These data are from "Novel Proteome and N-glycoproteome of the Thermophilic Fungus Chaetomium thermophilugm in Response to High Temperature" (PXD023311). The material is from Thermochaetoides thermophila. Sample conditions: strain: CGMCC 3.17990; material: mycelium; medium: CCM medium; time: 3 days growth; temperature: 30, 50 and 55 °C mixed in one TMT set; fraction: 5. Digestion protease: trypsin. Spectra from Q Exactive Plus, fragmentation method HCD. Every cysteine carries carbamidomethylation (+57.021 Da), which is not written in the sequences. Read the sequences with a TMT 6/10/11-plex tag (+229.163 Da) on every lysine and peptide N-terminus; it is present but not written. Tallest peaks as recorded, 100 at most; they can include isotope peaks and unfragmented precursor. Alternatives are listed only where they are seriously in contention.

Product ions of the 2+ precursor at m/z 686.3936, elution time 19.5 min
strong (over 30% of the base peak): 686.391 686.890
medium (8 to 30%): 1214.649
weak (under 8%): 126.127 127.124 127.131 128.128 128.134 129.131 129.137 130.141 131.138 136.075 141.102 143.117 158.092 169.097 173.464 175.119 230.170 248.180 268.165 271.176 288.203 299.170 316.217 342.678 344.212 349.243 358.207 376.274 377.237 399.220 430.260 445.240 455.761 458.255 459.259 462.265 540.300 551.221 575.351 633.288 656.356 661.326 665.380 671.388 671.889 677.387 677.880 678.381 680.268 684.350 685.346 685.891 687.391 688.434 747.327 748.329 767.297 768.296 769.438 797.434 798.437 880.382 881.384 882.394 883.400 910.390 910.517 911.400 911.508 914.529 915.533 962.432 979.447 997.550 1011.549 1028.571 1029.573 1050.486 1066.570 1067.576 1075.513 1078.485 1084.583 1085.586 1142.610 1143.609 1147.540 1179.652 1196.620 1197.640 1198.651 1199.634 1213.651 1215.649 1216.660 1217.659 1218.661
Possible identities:
* NNPELISSLR (99%)
Mods: only the fixed ones
Elemental formula: C56[13C]4H103N16[15N]O19
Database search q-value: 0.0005
Source protein: GCS light chain (CTHT_0051000, G0SD97)
Species: Chaetomium thermophilum
Residues whose order the peaks leave open: P3-E4
Assigned peaks: 175.119 y1 +R, 288.203 y2 +L, 462.265 y4 +SS, 575.351 y5 +I, 688.434 y6 +L, 914.529 y8 +PE, 1028.571 y9 +N, 344.212 b1 +N, 458.255 b2 +N, 684.350 b4 +PE, 797.434 b5 +L, 910.517 b6 +I, 997.550 b7 +S, 1084.583 b8 +S, 158.092 y1-NH3, 271.176 y2-NH3, 358.207 y3-NH3, 445.240 y4-NH3, 1011.549 y9-NH3, 1066.570 b8-H2O, 1179.652 b9-H2O, 316.217 a1, 430.260 a2, 656.356 a4, 769.438 a5, 677.387 p-H2O 2+, 677.880 p-NH3 2+, 686.391 p 2+, 540.300 PELIS internal, 230.170 intact tag, 126.127 tag reporter, 127.124 tag reporter, 127.131 tag reporter, 128.128 tag reporter, 128.134 tag reporter, 129.131 tag reporter, 129.137 tag reporter, 130.141 tag reporter, 131.138 tag reporter, 459.259 b2 M+1, 678.381 p-NH3 2+ M+1, 686.890 p 2+ M+1, 687.391 p 2+ M+2, 798.437 b5 M+1, 915.533 y8 M+1, 1029.573 y9 M+1, 1067.576 b8-H2O M+1, 1085.586 b8 M+1